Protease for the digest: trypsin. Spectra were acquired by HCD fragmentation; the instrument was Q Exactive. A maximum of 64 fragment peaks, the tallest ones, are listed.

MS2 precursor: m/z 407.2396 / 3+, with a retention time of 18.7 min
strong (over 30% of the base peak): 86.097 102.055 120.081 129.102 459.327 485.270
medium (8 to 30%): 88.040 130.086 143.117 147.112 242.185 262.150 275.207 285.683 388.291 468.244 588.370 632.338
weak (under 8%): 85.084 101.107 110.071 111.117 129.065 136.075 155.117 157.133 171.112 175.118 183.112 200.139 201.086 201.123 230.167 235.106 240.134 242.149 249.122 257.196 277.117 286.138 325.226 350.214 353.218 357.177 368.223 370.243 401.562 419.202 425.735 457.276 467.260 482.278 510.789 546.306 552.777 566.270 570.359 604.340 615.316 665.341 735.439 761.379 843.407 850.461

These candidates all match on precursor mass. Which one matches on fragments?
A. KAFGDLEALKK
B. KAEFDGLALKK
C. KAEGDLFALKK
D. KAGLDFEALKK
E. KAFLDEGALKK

Option D.

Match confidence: almost certain
Assigned peaks: y1 +K 147.112, y2 +K 275.207, y3 +L 388.291, y4 +A 459.327, y4^2 230.167, y5 +E 588.370, y6 +F 735.439, y6^2 368.223, y7 +D 850.461, y7^2 425.735, y8^2 +L 482.278, y9^2 +G 510.789, y10^2 +A 546.306, b2 +KA 200.139, b4 +GL 370.243, b5 +D 485.270, b6 +F 632.338, b7 +E 761.379, y1-18 129.102, y1-17 130.086, y2-18 257.196, y5-18 570.359, y5-18^2 285.683, b2-17 183.112, b3-17 240.134, b3-18^2 120.081, b4-17 353.218, b5-18 467.260, b5-17 468.244, b6-17 615.316, a1 101.107, a5 457.276, a6 604.340, precursor-17^3 401.562, int. AG 129.065, int. GL-28 143.117, int. GL 171.112, int. EA 201.086, int. AGL 242.149, int. LK 242.185, int. FE-28 249.122, int. FE 277.117, int. GLD 286.138, int. AGLD 357.177, immonium L/I 86.097, immonium D 88.040, immonium E 102.055